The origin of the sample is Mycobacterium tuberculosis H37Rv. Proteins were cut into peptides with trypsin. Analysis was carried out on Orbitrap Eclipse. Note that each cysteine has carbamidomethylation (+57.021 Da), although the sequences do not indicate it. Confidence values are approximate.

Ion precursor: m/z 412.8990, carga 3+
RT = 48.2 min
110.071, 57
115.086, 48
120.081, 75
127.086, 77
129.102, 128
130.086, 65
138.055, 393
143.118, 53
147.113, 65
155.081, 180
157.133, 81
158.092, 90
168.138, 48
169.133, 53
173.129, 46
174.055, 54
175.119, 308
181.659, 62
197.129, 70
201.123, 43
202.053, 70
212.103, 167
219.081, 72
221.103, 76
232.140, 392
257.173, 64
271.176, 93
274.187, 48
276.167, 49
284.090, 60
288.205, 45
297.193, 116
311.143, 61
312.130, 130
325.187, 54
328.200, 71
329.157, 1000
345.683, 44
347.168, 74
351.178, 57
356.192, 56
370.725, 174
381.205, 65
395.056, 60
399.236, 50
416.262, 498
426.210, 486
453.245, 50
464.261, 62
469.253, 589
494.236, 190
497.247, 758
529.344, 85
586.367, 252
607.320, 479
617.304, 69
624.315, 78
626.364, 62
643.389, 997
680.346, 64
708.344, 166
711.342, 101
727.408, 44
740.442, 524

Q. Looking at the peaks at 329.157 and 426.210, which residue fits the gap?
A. The distance between the peaks is 97.053, which fits the residue mass of proline (P), 97.053.

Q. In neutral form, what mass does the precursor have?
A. 1235.675 Da, from (m/z − 1.00728) × 3.

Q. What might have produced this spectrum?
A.
* RGDPAPGGIGAIR (confident)

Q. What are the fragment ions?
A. int. PG-CO = 127.086 | int. PG = 155.081 | y1-NH3+ = 158.092 | y1+ = 175.119 | int. PGG = 212.103 | y2-NH3+ = 271.176 | y2+ = 288.205 | b3-H2O+ = 311.143 | b3-NH3+ = 312.130 | int. PGGI = 325.187 | b3+ = 329.157 | y8++ = 370.725 | y4-NH3+ = 399.236 | y4+ = 416.262 | b4+ = 426.210 | int. PGGIGA = 453.245 | a5+ = 469.253 | b5+ = 497.247 | y5+ = 529.344 | y6+ = 586.367 | y7-NH3+ = 626.364 | y7+ = 643.389 | a8+ = 680.346 | b8+ = 708.344 | y8+ = 740.442

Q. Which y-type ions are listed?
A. y1, y2, y4, y5, y6, y7 and y8.

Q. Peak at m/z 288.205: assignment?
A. At m/z 288.205: y2+, corresponding to the last 2 residues (IR), charge 1+.